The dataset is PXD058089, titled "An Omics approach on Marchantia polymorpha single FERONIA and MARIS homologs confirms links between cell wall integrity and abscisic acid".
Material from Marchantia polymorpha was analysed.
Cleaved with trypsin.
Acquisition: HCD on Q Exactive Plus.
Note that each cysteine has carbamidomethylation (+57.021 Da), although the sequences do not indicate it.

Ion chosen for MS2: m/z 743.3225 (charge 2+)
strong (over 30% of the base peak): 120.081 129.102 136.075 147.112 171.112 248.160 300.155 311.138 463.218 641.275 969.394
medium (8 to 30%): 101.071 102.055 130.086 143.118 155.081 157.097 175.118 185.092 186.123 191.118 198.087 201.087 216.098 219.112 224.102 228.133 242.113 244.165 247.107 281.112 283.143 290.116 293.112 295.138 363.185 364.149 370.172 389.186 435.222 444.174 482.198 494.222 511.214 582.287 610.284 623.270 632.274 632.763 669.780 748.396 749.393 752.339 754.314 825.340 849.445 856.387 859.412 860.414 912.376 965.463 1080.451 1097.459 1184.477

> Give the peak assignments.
{"imm Q": 101.071, "imm E": 102.055, "imm F": 120.081, "y1-H2O": 129.102, "y1-NH3": 130.086, "y1": 147.112, "GSA-H2O internal": 198.087, "GSA internal": 216.098, "GPS-H2O internal": 224.102, "GPS internal": 242.113, "y2": 248.160, "SAM internal": 290.116, "y3": 363.185, "GPSQ internal": 370.172, "b4": 389.186, "y4": 494.222, "y5": 623.270, "y12-H2O++": 632.274, "y12-NH3++": 632.763, "y12++": 641.275, "y13++": 669.780, "y6": 754.314, "y7": 825.340, "y8": 912.376, "y9": 969.394, "y10-NH3": 1080.451, "y10": 1097.459, "y11": 1184.477}

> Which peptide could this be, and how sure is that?
FGPSQGSAMEMDTK, probability 0.99

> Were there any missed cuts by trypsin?
None present.

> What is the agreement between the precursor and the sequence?
Referenced to the computed m/z of 743.3211, the error is +1.9 ppm.